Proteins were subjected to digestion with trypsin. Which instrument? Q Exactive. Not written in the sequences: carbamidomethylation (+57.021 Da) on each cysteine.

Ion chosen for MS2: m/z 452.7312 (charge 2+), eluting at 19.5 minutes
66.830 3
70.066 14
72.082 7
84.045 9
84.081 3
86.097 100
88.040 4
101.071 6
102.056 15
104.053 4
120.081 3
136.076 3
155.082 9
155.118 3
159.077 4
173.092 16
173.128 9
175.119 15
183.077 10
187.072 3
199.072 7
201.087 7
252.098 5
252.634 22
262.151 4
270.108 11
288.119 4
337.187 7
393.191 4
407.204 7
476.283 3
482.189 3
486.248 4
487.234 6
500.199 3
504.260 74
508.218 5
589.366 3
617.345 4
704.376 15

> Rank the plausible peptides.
{"EASLPTMR": 0.99}

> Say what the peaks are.
Imm-P 70.07
Imm-E-H2O 84.05
Imm-L/I 86.10
a1 102.06
Imm-M 104.05
int. AS 159.08
a2 173.09
y1 175.12
b2-H2O 183.08
b2 201.09
y4²⁺ 252.63
b3-H2O 270.11
b3 288.12
y3 407.20
y4-H2O 486.25
y4-NH3 487.23
y4 504.26
y5 617.35
y6 704.38

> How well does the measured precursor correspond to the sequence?
Compared with the calculated m/z (452.7315), the error amounts to -0.6 ppm.

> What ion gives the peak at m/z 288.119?
mz=288.119; ion=b3; description=the first 3 residues (EAS), charge 1+

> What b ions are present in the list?
b2 and b3.

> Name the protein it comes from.
PBS lyase HEAT-like repeat protein (MXAN_1397, Q1DCG9), residues 495 to 502.